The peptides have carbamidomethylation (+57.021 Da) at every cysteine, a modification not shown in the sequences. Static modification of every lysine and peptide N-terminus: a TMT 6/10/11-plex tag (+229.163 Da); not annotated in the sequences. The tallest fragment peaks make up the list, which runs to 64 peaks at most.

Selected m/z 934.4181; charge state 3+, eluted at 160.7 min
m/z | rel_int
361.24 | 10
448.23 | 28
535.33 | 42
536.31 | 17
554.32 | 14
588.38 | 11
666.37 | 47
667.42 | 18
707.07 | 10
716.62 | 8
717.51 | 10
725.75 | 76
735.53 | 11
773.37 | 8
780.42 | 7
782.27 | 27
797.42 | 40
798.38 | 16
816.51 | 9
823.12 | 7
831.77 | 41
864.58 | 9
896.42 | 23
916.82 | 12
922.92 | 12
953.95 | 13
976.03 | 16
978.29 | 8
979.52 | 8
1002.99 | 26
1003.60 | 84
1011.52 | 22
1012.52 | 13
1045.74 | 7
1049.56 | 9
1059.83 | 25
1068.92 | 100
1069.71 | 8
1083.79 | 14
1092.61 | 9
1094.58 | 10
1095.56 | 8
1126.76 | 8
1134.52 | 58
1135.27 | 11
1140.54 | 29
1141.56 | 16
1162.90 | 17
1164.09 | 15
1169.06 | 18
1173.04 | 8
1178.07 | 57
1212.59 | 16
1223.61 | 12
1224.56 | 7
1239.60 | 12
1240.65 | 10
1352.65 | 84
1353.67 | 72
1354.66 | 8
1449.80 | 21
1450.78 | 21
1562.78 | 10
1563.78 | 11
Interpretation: GTSLM(+15.99)EDDEEPIVEDVMMSSEGR
How sure: almost certain
Close rivals: none close
Calculated monoisotopic mass: 2800.2292 Da | Precursor mass error: +1.2 ppm | Intensity explained: 58% | Protein match: Cohesin subunit SA-2 (STAG2, Q8N3U4)
Labelled peaks: {"y3": 361.24, "y4": 448.23, "y5": 535.33, "y5 isotope": 536.31, "b4": 588.38, "y6": 666.37, "y6 isotope": 667.42, "y13 2+ or b11 2+": 725.75, "b5": 735.53, "y7-NH3": 780.42, "b12 2+": 782.27, "y7": 797.42, "y7 isotope": 798.38, "b13 2+": 831.77, "b6": 864.58, "y8": 896.42, "b7": 979.52, "b16 2+": 1002.99, "y9": 1011.52, "y9 isotope": 1012.52, "b17 2+": 1068.92, "b8": 1094.58, "b8 isotope": 1095.56, "y10": 1140.54, "y10 isotope": 1141.56, "b9": 1223.61, "b9 isotope": 1224.56, "y11": 1239.60, "y11 isotope": 1240.65, "y12 or b10": 1352.65, "y13 or b11": 1449.80, "b12": 1562.78, "b12 isotope": 1563.78}

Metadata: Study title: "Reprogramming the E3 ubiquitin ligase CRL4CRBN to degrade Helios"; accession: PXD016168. The sample comes from Homo sapiens. Sample details: run type: fraction series; strain: Jurkat; material: cells; health: T-cell acute lymphoblastic leukemia cell line; time: 4 hours; tmt channels: vehicle (DMSO) x3, ALV1 1 µM, ALV2 1 µM; fraction: 11. Digestion: trypsin. Acquired on Orbitrap Fusion Lumos with CID. The fragment scans are low resolution (about ±0.5 m/z).